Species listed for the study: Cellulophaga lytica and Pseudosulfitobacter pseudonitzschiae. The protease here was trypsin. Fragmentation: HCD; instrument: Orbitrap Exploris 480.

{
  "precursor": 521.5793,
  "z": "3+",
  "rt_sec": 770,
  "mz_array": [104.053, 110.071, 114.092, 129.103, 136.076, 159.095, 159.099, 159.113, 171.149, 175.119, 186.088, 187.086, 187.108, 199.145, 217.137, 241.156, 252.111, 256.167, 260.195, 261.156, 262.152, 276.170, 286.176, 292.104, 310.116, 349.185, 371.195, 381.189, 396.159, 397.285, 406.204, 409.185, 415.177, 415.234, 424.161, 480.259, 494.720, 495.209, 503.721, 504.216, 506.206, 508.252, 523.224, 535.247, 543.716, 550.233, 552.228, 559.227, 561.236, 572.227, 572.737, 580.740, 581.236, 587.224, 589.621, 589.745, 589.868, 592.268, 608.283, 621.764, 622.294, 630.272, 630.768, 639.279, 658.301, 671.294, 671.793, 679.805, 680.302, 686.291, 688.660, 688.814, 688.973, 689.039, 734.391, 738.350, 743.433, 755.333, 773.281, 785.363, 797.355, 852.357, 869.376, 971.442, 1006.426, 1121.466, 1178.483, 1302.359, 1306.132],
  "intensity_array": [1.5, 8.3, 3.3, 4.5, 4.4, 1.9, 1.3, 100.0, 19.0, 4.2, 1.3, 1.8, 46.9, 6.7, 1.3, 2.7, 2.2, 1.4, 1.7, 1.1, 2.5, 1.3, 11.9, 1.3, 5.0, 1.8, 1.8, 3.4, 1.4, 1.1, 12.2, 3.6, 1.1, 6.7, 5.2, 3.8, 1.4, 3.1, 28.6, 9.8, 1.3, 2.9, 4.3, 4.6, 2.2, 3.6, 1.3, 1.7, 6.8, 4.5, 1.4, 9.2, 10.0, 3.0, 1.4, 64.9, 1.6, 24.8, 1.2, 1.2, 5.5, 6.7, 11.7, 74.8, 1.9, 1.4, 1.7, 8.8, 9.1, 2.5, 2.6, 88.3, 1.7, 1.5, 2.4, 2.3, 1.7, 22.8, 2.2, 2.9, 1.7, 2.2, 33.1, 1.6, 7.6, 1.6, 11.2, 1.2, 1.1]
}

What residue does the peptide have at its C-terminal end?
Arginine, R.

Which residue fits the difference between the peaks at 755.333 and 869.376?
gap=114.043; residue=asparagine (N); residue mass=114.043

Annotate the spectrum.
y1 +R 175.119
y2 +S 262.152
y3 +S 349.185
y4 +G 406.204
y5 +E 535.247
y6 +G 592.268
y7 +Y 755.333
y8 +N 869.376
y9 +H 1006.426
y9^2+ 503.721
y10 +D 1121.466
y10^2+ 561.236
y11 +G 1178.483
y11^2+ 589.745
y12^2+ +V 639.279
y13^2+ +V 688.814
y14^2+ +V 738.350
b2 +SV 187.108
b3 +V 286.176
y8-NH3 852.357
y9-H2O^2+ 494.720
y9-NH3^2+ 495.209
y10-H2O^2+ 552.228
y11-H2O^2+ 580.740
y11-NH3^2+ 581.236
y12-H2O^2+ 630.272
y12-NH3^2+ 630.768
y13-H2O^2+ 679.805
y13-NH3^2+ 680.302
b14-NH3^2+ 686.291
a2 159.113
int VV-CO 171.149
int VV 199.145
int HN 252.111
int VVG 256.167
int GDH 310.116
int VVGD 371.195
int VGDH 409.185
int GDHN 424.161
Imm-H 110.071
Imm-Y 136.076

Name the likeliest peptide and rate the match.
SVVVGDHNYGEGSSR (confidence 0.99)

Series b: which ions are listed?
b2 and b3.

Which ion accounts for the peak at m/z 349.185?
At m/z 349.185 the ion is y3, which denotes the last 3 residues (SSR), charge 1+.